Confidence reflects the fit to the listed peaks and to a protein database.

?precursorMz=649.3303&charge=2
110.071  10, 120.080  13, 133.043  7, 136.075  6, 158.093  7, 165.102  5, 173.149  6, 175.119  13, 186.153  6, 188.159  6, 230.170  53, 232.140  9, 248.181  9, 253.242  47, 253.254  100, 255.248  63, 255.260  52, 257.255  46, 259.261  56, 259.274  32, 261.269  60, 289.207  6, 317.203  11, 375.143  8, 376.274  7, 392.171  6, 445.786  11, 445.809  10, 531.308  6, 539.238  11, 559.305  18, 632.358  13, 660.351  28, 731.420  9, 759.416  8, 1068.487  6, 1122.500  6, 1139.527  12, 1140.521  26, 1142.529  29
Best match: [TMT6plex]-SQNTVFC[Carbamidomethyl]GR
Match confidence: secure, 99%
PTMs: a TMT 6/10/11-plex tag on the N-terminus and carbamidomethylation on C7; Formula: C51[13C]4H89N16[15N]O17S; Calculated monoisotopic mass: 1296.6448 Da; Precursor error: +1.0 ppm; Intensity explained: 27%; Protein's organism: Mytilus galloprovincialis; Neutral mass: 1296.646 Da; Stretches of unproven order: Q2-N3
Annotation: 120.080 = immonium F, 133.043 = immonium C(cam), 158.093 = y1-NH3, 175.119 = y1, 230.170 = whole tag, 232.140 = y2, 289.207 = a1, 317.203 = b1, 375.143 = y3-NH3, 392.171 = y3, 531.308 = a3, 539.238 = y4, 559.305 = b3, 632.358 = a4, 660.351 = b4, 731.420 = a5, 759.416 = b5

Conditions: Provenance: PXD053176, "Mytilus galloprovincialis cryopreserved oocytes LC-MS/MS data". Sampled organism(s): Mytilus galloprovincialis. Sample conditions: material: oocytes; multiplexed conditions: seawater control, DMSO 1.5 M, ethylene glycol 1.5 M, each cryoprotectant with flash freezing or monitored slow freezing; fraction: 5. Cleaved with trypsin. For these measurements the instrument was LTQ Orbitrap Elite.